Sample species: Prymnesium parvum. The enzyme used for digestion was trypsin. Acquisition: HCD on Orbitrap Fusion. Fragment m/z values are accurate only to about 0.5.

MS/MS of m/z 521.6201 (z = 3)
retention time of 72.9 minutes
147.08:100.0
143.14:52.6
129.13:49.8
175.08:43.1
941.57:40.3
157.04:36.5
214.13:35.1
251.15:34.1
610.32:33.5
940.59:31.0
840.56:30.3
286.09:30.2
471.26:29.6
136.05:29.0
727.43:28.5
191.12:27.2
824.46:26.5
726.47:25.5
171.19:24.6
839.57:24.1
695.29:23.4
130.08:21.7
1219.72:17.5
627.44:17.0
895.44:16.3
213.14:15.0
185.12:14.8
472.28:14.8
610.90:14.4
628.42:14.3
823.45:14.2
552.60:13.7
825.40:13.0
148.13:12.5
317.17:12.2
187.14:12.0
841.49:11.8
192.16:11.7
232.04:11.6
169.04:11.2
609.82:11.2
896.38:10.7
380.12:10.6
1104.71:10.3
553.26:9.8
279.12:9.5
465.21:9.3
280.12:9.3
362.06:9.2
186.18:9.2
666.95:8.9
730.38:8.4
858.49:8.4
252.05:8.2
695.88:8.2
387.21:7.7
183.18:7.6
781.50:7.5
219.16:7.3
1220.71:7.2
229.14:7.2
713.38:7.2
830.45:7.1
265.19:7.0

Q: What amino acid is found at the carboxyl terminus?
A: Residue: lysine (K).

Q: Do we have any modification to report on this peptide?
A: No, nothing to report.

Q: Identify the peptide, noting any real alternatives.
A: SSGLDYTIVRPGGLK
Match confidence: confident, 99%

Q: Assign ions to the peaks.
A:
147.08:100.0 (y1)
143.14:52.6 (n/a)
129.13:49.8 (y1-H2O)
175.08:43.1 (b2)
941.57:40.3 (n/a)
157.04:36.5 (b2-H2O)
214.13:35.1 (b3-H2O)
251.15:34.1 (n/a)
610.32:33.5 (y11++)
940.59:31.0 (y9)
840.56:30.3 (n/a)
286.09:30.2 (n/a)
471.26:29.6 (y5)
136.05:29.0 (Y immonium)
727.43:28.5 (n/a)
191.12:27.2 (n/a)
824.46:26.5 (n/a)
726.47:25.5 (y7)
171.19:24.6 (n/a)
839.57:24.1 (y8)
695.29:23.4 (y13++)
130.08:21.7 (n/a)
1219.72:17.5 (n/a)
627.44:17.0 (y6)
895.44:16.3 (n/a)
213.14:15.0 (n/a)
185.12:14.8 (n/a)
472.28:14.8 (n/a)
610.90:14.4 (n/a)
628.42:14.3 (n/a)
823.45:14.2 (n/a)
552.60:13.7 (y10++)
825.40:13.0 (n/a)
148.13:12.5 (n/a)
317.17:12.2 (y3 or a4)
187.14:12.0 (n/a)
841.49:11.8 (n/a)
192.16:11.7 (n/a)
232.04:11.6 (b3)
169.04:11.2 (n/a)
609.82:11.2 (n/a)
896.38:10.7 (n/a)
380.12:10.6 (n/a)
1104.71:10.3 (n/a)
553.26:9.8 (n/a)
279.12:9.5 (n/a)
465.21:9.3 (n/a)
280.12:9.3 (n/a)
362.06:9.2 (n/a)
186.18:9.2 (n/a)
666.95:8.9 (n/a)
730.38:8.4 (n/a)
858.49:8.4 (n/a)
252.05:8.2 (n/a)
695.88:8.2 (n/a)
387.21:7.7 (n/a)
183.18:7.6 (n/a)
781.50:7.5 (n/a)
219.16:7.3 (n/a)
1220.71:7.2 (n/a)
229.14:7.2 (n/a)
713.38:7.2 (n/a)
830.45:7.1 (n/a)
265.19:7.0 (n/a)